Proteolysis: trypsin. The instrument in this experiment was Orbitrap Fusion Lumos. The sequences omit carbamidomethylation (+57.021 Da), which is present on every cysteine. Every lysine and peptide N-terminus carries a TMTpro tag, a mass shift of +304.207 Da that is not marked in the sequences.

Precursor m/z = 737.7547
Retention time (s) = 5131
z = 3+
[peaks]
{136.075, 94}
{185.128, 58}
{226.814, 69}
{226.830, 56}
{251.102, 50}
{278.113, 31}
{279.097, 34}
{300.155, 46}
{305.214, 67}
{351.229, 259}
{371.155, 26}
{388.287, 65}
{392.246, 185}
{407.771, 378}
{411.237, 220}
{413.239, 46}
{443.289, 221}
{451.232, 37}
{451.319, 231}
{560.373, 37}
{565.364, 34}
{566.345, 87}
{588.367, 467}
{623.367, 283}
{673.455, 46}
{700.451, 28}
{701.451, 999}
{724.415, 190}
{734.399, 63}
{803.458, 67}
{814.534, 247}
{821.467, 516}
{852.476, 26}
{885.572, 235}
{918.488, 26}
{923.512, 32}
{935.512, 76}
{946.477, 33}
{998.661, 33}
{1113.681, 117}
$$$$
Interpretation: SPVLLALDYNPTGDK
Assignment confidence: 99%
Modified residues: only the fixed ones; Chemical formula: C88[13C]14H165N19[15N]4O30; Intensity explained: 78%; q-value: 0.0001
Ion assignments:
- 136.075: immonium Y
- 185.128: internal LA
- 251.102: internal DY-28
- 278.113: internal YN
- 279.097: internal DY
- 300.155: internal ALD
- 305.214: tag ion
- 371.155: internal PTGD
- 392.246: b1
- 411.237: y5^2
- 413.239: internal LALD
- 451.319: y1
- 560.373: a3
- 566.345: y2
- 588.367: b3
- 623.367: y3
- 673.455: a4
- 701.451: b4
- 724.415: y4
- 803.458: y5-18
- 814.534: b5
- 821.467: y5
- 885.572: b6
- 918.488: y6-17
- 935.512: y6
- 998.661: b7
- 1113.681: b8